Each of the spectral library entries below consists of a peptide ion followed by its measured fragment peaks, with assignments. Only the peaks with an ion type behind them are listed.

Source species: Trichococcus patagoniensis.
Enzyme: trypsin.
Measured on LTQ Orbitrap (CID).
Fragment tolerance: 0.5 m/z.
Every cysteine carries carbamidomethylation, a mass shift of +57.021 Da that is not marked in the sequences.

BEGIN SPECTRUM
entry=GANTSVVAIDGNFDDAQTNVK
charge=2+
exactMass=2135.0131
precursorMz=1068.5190
530.1/5 "b6"
611.2/12 "b7-H2O"
612.2/15 "b7-NH3"
629.2/13 "b7"
660.2/10 "y6"
682.3/10 "b8-H2O"
683.1/12 "b8-NH3"
700.1/14 "b8"
794.8/5 "y15-H2O^2"
813.2/42 "b9"
814.2/4 "b9 iso1"
890.3/15 "y8"
985.3/8 "b11"
1037.2/19 "y9"
1099.2/9 "b12"
1151.4/15 "y10"
1208.3/62 "y11"
1209.5/14 "y11 iso1"
1229.5/4 "b13-NH3"
1246.3/13 "b13"
1247.4/4 "b13 iso1"
1323.4/100 "y12"
1324.5/20 "y12 iso1"
1361.3/14 "b14"
1436.4/53 "y13"
1437.6/10 "y13 iso1"
1476.3/10 "b15"
1489.5/6 "y14-H2O"
1490.5/6 "y14-NH3"
1507.5/72 "y14"
1508.5/16 "y14 iso1"
1529.4/8 "b16-H2O"
1606.6/45 "y15"
1607.7/8 "y15 iso1"
1675.4/28 "b17"
1676.4/10 "b17 iso1"
1705.6/4 "y16"
1706.6/4 "y16 iso1"
1776.5/10 "b18"
END SPECTRUM
Chance of being right: 0.99